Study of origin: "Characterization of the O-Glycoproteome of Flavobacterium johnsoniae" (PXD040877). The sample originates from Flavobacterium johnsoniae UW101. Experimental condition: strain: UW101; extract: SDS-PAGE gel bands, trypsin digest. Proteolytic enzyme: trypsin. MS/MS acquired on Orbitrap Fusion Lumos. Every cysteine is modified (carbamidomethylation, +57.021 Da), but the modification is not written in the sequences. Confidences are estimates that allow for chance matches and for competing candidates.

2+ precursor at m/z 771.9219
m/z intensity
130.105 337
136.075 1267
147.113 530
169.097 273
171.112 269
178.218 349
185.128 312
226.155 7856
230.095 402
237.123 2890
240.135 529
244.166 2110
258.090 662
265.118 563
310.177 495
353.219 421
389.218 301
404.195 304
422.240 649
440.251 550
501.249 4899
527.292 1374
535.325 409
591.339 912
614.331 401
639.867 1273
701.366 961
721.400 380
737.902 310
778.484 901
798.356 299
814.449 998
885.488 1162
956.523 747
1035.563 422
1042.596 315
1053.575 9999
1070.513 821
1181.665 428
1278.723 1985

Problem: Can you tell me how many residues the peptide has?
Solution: The peptide is 14 residues long.

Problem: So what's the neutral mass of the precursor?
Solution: By the relation M = (m/z − 1.00728) × 2, M is 1541.829 Da.

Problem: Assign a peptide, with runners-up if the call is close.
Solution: TYPKPAALSIPCPK (secure, 99%)

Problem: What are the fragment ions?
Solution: 136.075: imm Y; 147.113: y1; 169.097: int(PA); 185.128: int(AL); 226.155: y2-H2O; 230.095: int(PC-CO); 237.123: a2; 240.135: int(PAA); 244.166: y2; 258.090: int(PC); 265.118: b2; 353.219: int(PAAL); 389.218: int(YPK); 404.195: y3; 440.251: int(PAALS); 501.249: y4; 527.292: y10++; 591.339: y11++; 614.331: y5; 639.867: y12++; 701.366: y6; 721.400: y13++; 814.449: y7; 885.488: y8; 956.523: y9; 1035.563: y10-H2O; 1042.596: b10; 1053.575: y10; 1181.665: y11; 1278.723: y12

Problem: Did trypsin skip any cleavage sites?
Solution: No missed sites.

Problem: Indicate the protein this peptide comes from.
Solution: Hypothetical lipoprotein (Fjoh_3339, A5FEM0), residues 475 to 488.